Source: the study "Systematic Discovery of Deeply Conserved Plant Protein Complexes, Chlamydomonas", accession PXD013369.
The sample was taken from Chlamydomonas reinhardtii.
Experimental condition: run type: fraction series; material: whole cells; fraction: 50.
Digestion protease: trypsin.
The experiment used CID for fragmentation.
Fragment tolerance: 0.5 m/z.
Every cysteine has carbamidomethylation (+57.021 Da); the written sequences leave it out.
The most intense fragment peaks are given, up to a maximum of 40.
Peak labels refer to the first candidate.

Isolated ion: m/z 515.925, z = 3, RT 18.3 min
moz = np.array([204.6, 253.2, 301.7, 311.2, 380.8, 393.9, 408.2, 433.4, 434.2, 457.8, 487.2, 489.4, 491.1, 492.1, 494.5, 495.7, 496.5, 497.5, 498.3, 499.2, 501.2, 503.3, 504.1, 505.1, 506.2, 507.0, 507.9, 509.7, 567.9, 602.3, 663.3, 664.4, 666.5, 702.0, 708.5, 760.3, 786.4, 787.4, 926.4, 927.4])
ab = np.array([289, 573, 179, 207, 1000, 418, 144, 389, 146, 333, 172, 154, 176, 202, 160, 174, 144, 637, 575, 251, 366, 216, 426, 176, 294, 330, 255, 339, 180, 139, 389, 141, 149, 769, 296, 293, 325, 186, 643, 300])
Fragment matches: 380.8 = y7++ | 253.2 = b5++ | 393.9 = b8++ | 663.3 = y6+ | 433.4 = b9-H2O++ | 786.4 = b8+ | 760.3 = y7+ | 204.6 = b4++ | 311.2 = b3+ | 787.4 = b8+ iso1 | 301.7 = b6++ | 487.2 = b5-H2O+ | 408.2 = b4+ | 664.4 = y6+ iso1 | 602.3 = b6+
Candidate: RGPPPPPSPGGDMQR
Confidence: 99%
Other candidates: none
Modifications: none; Matched intensity: 39%; Bond coverage: 6 of 14; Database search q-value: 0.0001; Residues whose order the peaks leave open: R1-P3, P7-S8, G10-R15